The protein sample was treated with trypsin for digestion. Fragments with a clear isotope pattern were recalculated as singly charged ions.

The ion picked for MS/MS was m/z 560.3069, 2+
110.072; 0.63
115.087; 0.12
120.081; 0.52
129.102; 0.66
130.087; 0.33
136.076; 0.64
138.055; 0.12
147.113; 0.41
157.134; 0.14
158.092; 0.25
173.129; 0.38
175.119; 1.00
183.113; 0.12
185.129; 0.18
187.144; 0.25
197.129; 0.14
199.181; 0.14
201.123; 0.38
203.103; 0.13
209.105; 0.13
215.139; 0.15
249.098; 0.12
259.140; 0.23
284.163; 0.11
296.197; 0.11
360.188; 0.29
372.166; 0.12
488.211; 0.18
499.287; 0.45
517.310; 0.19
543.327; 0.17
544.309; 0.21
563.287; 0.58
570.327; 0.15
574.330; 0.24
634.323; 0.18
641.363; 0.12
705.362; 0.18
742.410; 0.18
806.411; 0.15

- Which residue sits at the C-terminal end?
  K (lysine).

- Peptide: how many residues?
  11 residues.

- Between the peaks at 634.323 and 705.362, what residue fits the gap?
  A difference of 71.039 is observed; it matches alanine (A), residue mass 71.037.

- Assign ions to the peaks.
  147.113 is y1; 563.287 is y5; 634.323 is y6; 705.362 is y7; 806.411 is y8; 201.123 is b2; 129.102 is y1-H2O; 130.087 is y1-NH3; 499.287 is y5-CH4SO; 570.327 is y6-CH4SO; 641.363 is y7-CH4SO; 742.410 is y8-CH4SO; 183.113 is b2-H2O; 296.197 is b3-H2O; 173.129 is a2

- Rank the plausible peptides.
  ISLTAAPAM(ox)TK (confidence 0.99)

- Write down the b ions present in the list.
  b2.